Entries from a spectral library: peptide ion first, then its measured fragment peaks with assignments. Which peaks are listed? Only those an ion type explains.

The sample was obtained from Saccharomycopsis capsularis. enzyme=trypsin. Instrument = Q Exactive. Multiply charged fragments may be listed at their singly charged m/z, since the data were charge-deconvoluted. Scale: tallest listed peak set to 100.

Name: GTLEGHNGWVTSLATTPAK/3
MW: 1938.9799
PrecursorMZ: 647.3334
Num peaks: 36
102.055 6 Imm-E
110.071 19 Imm-H
129.102 29 y1-H2O
130.085 15 y1-NH3
131.081 12 a2
141.065 5 b2-H2O
141.101 9 internal PA-CO
147.112 36 y1
159.076 13 b2
159.091 21 Imm-W
169.097 12 internal PA
185.128 4 internal LA
187.143 6 internal TL-CO
195.087 6 internal GH
200.139 5 y2-H2O
201.123 14 y2-NH3
215.138 10 internal TL
218.149 13 y2
243.133 8 internal LE
254.150 14 b3-H2O
297.190 5 y3-H2O
315.202 100 y3
383.683 4 b8²⁺
398.237 5 y4-H2O
416.250 17 y4
517.297 25 y5
570.321 6 y6-H2O
588.332 58 y6
701.414 23 y7
766.339 7 b8
788.443 25 y8
889.495 38 y9
924.422 8 a9
935.384 5 b9-NH3
952.415 19 b9
1051.482 8 b10
Conf.: confident, 99%

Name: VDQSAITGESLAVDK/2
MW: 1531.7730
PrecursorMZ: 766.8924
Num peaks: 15
101.071 86 Imm-Q
129.102 43 y1-H2O
130.086 36 y1-NH3
147.112 79 y1
187.107 20 a2
215.102 43 b2
262.139 69 y2
343.160 24 b3
361.206 41 y3
432.244 32 y4
501.225 22 b5
632.359 33 y6
818.423 67 y8
919.470 100 y9
1032.555 62 y10
Conf.: confident, 99%

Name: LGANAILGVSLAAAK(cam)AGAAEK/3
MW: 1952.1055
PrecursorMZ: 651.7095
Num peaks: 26
129.102 71 y1-H2O
130.086 25 y1-NH3
147.112 41 y1
171.112 91 b2
226.118 15 internal GVS-H2O
242.149 24 b3
243.107 16 internal GAN
244.128 21 internal GVS
257.123 24 internal ANA
258.144 18 y2-H2O
284.195 17 internal ILG
299.170 21 internal NAI
314.146 43 internal GANA
339.163 30 b4-NH3
399.234 13 a5
410.200 51 b5-NH3
427.231 33 b5
437.241 12 y9²⁺
475.250 24 y5
546.286 31 y6
707.409 25 y15²⁺
731.401 44 y7
802.431 55 y8
873.472 82 y9
944.510 100 y10
1144.623 72 y12
Conf.: probable, 90%